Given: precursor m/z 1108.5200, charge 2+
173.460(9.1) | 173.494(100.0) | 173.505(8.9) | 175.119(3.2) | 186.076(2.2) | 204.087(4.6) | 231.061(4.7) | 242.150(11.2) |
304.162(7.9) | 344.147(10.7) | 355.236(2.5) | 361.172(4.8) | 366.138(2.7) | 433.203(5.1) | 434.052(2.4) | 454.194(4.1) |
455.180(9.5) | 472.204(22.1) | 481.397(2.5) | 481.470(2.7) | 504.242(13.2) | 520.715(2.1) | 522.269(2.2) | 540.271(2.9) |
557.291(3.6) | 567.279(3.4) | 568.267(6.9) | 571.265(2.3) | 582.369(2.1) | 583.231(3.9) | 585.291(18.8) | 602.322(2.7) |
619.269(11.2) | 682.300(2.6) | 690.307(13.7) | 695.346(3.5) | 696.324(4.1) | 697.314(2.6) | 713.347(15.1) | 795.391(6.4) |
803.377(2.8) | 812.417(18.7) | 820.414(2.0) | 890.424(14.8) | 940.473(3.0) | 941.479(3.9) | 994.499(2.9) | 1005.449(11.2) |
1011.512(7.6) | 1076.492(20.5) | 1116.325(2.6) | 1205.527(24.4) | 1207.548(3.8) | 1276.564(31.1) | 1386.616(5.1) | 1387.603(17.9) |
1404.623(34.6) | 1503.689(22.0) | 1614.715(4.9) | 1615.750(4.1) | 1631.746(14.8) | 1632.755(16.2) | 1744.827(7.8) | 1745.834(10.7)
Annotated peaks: y1 175.12, y2 304.16, y3 433.20, y4 504.24, y5 619.27, y6 690.31, y8 890.42, y9 1005.45, y10 1076.49, y11 1205.53, y12 1276.56, y13 1404.62, y14 1503.69, y15 1631.75, y16 1744.83, b2 231.06, b3 344.15, b4 472.20, b5 585.29, b6 713.35, b7 812.42, b8 940.47, b9 1011.51, y13-H2O 1386.62, y13-NH3 1387.60, y15-NH3 1614.72, b4-H2O 454.19, b4-NH3 455.18, b5-H2O 567.28, b5-NH3 568.27, b6-NH3 696.32, b7-NH3 795.39, a5 557.29, LQ internal 242.15, LQL internal 355.24, y15 isotope 1632.76, y16 isotope 1745.83
Best match: N[Deamidated]DLQLQVQAEADSLADAEER (95%)
Molecular formula: C90H146N26O39
Calculated mass: 2215.0240 Da
Share of listed intensity explained: 70%
Bonds covered: 17 of 19
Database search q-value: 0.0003
Precursor neutral mass: 2215.025 Da

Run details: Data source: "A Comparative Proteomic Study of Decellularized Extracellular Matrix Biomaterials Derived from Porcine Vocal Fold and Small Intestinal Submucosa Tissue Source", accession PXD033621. Organism(s): Sus scrofa. Experimental condition: material: vocal fold; treatment: decellularized. Protease: trypsin. MS used: Orbitrap Fusion.